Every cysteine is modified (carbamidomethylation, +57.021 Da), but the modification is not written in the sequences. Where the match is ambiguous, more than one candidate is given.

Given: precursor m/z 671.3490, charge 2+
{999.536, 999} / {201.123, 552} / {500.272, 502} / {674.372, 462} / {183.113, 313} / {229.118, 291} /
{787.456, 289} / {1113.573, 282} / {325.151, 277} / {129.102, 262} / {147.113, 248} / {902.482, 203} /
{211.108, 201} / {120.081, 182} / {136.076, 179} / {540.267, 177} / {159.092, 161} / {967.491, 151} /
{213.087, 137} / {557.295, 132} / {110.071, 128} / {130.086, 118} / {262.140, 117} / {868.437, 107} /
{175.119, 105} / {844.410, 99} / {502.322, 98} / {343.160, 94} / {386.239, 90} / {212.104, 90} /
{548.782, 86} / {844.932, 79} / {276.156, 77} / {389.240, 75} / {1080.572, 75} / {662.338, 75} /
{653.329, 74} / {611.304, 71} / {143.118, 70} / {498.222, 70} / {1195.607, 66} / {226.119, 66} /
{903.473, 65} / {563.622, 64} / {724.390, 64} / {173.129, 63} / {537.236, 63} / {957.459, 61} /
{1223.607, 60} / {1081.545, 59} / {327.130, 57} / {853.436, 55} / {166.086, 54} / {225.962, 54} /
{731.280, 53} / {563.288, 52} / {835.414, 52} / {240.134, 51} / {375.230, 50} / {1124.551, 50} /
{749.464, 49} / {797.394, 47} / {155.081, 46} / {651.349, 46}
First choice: EVNPDIGDILEK, 0.99
Mods: none; Chemical formula: C58H96N14O22; Calculated mass: 1340.6824 Da; Share of listed intensity explained: 64%; Bond coverage: 9 of 11; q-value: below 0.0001; Measured neutral mass: 1340.683 Da
Annotation:
129.102 → y1-H2O
130.086 → y1-NH3
147.113 → y1
201.123 → a2
211.108 → b2-H2O
212.104 → int(NP)
213.087 → int(PD)
229.118 → b2
276.156 → y2
325.151 → b3-H2O
327.130 → int(NPD)
343.160 → b3
389.240 → y3
498.222 → int(PDIGD)
500.272 → y9++
502.322 → y4
537.236 → b5-H2O
548.782 → y10-NH3++
557.295 → y10++
611.304 → int(PDIGDI)
662.338 → precursor-H2O++
674.372 → y6
787.456 → y7
902.482 → y8
999.536 → y9
1113.573 → y10

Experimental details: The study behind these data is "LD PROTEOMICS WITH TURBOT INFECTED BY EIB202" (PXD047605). The sample under study is from Scophthalmus maximus. Sample details: material: liver lipid droplets; time: 48 hours post-injection; treatment: PBS injection (control). Proteins were cut into peptides with trypsin. MS2 spectra: HCD, acquired on Q Exactive HF.